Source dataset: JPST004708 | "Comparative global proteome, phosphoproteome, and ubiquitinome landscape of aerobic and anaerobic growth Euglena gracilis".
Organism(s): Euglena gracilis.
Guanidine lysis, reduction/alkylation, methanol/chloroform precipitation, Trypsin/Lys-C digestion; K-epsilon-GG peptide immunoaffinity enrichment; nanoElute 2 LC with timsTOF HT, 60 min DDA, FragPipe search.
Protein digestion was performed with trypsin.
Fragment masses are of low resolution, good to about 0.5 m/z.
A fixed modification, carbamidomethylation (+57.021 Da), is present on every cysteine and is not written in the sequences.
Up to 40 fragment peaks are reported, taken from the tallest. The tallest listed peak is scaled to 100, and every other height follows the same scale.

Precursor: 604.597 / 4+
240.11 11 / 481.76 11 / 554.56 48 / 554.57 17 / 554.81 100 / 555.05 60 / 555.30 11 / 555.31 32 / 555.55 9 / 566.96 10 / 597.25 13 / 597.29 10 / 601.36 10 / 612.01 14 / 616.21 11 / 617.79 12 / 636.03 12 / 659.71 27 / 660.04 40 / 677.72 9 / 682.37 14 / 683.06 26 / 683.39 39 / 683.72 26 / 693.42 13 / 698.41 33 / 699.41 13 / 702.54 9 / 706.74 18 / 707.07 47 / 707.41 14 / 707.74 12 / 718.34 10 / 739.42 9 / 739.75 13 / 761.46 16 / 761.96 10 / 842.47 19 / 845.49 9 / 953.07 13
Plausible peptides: {"EAPAAAAAQIHKIRITLSSKNPK": "good"}
Mods: none
Formula: C106H183N33O31
Monoisotopic mass: 2414.3758 Da
Intensity explained: 25%
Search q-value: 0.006
Source protein: 40S small subunit ribosomal protein uS10 (A0A7L5NSX9)
Measured neutral mass: 2414.359 Da
Residues the ladder does not order: E1-A2, A7-I10, K12-K23
Annotation:
y12++ 693.42
y13++ 761.46
y17++ 953.07
y17+++ 636.03
y18+++ 659.71
y19+++ 683.39
y20+++ 707.07
y21+++ 739.42
y5-H2O+ 555.31